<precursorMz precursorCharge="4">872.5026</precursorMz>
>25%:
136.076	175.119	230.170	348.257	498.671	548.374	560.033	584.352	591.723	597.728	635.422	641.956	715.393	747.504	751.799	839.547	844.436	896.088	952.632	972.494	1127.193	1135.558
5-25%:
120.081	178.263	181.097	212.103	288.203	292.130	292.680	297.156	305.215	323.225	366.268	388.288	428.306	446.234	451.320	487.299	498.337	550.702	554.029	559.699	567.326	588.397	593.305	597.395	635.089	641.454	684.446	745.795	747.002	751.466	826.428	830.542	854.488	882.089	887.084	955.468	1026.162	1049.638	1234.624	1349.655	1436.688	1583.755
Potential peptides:
1) (+304.21)-K(+304.21)LK(+304.21)PNPSLLFSDVYQEMPAQLR, 0.99
Mods: a TMTpro tag on the N-terminus, a TMTpro tag on K1 and a TMTpro tag on K3; Calculated mass: 3485.9890 Da; Intensity explained: 73%; Species: Mus musculus; Neutral mass: 3485.981 Da; Residues whose order the peaks leave open: K1-K3, P4-N5, P6-S7, A19-Q20
Peak identities: 120.081 [F immonium] | 136.076 [Y immonium] | 175.119 [y1] | 212.103 [internal-PN] | 288.203 [y2] | 292.130 [internal-YQ] | 292.680 [y5^2] | 297.156 [internal-PAQ] | 305.215 [intact tag] | 428.306 [b3^3] | 487.299 [y4] | 498.671 [b5^3] | 560.033 [b7^3] | 567.326 [y5-NH3] | 584.352 [y5] | 597.728 [b8^3] | 635.422 [b9^3] | 641.956 [b3^2] | 684.446 [b10^3] | 715.393 [y6] | 747.504 [b5^2] | 751.799 [b12^3] | 826.428 [y7-H2O] | 830.542 [b7-H2O^2] | 839.547 [b7^2] | 844.436 [y7] | 887.084 [b8-H2O^2] | 896.088 [b8^2] | 952.632 [b9^2] | 955.468 [y8-NH3] | 972.494 [y8] | 1026.162 [b10^2] | 1127.193 [b12^2] | 1135.558 [y9] | 1234.624 [y10] | 1349.655 [y11] | 1436.688 [y12] | 1583.755 [y13]

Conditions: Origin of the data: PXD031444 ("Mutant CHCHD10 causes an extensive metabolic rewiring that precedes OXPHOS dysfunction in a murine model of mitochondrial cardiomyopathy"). Species: Mus musculus. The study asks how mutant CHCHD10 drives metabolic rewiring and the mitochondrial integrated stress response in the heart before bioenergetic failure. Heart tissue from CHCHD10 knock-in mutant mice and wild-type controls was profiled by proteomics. Experimental condition: material: heart. For digestion, trypsin was used. Data were collected with HCD fragmentation on Orbitrap Fusion Lumos.